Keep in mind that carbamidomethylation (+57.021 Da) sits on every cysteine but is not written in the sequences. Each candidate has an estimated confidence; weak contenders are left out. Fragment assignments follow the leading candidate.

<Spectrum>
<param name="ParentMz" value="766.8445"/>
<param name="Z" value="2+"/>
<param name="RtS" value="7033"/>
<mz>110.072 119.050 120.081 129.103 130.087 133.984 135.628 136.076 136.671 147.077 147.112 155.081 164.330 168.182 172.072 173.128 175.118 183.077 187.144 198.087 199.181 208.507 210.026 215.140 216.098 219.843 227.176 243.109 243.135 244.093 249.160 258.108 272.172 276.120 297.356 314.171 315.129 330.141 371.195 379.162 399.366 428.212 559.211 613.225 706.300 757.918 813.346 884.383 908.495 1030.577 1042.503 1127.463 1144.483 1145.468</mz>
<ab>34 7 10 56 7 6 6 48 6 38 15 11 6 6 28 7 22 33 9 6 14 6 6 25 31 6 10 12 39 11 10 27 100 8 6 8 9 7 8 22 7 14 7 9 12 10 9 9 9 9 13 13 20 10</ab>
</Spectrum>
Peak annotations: 147.077 y2 +AG; 276.120 y3 +E; 172.072 b2 +GN; 243.109 b3 +A; 330.141 b4 +S; 559.211 b6 +ND; 1144.483 b12; 258.108 y3-18; 371.195 y4-18; 613.225 b7-17; 813.346 b9-17; 884.383 b10-17; 1127.463 b12-17; 314.171 int(IEA); 315.129 int(ADQ); 428.212 int(LADQ)
Potential peptides:
1) GNASNDASLADQIEAG, 90%
Modified residues: none; Precursor mass error: -0.4 ppm; Matched intensity: 26%; Bond coverage: 7 of 15; Protein match: Urease subunit beta (ureB, P69996); Protein's organism: Helicobacter pylori; Precursor neutral mass: 1531.674 Da; Peptide ends: one end was not made by the enzyme

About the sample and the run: Sample conditions: organism: Helicobacter pylori. Cleaved with trypsin.